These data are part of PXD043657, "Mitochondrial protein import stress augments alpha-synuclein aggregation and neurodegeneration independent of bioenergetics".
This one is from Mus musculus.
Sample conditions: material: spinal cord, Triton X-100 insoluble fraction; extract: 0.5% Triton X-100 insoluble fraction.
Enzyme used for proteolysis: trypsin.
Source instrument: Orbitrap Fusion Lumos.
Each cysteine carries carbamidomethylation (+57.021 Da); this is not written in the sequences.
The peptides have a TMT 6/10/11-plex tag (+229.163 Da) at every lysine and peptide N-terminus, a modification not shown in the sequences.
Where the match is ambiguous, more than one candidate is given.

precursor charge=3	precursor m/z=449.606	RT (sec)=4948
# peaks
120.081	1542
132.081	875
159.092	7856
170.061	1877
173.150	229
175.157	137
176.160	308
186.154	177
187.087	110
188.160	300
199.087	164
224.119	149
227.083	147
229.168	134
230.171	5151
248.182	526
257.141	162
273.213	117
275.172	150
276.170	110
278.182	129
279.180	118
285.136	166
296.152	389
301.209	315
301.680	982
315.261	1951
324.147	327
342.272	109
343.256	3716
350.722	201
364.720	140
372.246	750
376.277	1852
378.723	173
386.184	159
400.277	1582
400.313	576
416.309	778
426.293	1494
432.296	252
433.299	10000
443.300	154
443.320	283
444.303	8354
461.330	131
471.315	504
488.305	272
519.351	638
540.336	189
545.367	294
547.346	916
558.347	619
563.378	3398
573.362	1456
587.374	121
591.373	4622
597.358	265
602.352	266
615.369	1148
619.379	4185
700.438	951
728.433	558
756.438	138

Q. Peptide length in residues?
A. Length: 7 residues.

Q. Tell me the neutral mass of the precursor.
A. Taking the proton mass 1.00728 off the m/z and then multiplying by 3 gives 1345.796 Da.

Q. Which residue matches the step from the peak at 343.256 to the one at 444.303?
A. A residue mass of 101.048, that of threonine (T), matches the observed gap of 101.047.

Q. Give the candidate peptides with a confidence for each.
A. ITFHWGK
Estimated confidence: 99%

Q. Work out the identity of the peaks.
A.
m/z 376.277: y1
m/z 433.299: y2
m/z 619.379: y3
m/z 756.438: y4
m/z 378.723: y4^2
m/z 343.256: b1
m/z 444.303: b2
m/z 591.373: b3
m/z 728.433: b4
m/z 364.720: b4^2
m/z 602.352: y3-NH3
m/z 301.680: y3-NH3^2
m/z 426.293: b2-H2O
m/z 573.362: b3-H2O
m/z 315.261: a1
m/z 416.309: a2
m/z 563.378: a3
m/z 700.438: a4
m/z 257.141: internal FH-CO
m/z 285.136: internal FH
m/z 296.152: internal HW-CO
m/z 324.147: internal HW
m/z 386.184: internal TFH
m/z 120.081: imm. F
m/z 159.092: imm. W
m/z 230.171: tag ion

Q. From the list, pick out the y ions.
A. y1, y2, y3 and y4.

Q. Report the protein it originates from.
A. Receptor-type tyrosine-protein phosphatase zeta (Ptprz1, B9EKR1), residues 126 to 132.

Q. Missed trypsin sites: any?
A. It has none.

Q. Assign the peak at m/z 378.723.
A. m/z 378.723 = y4^2; the last 4 residues (HWGK), charge 2+.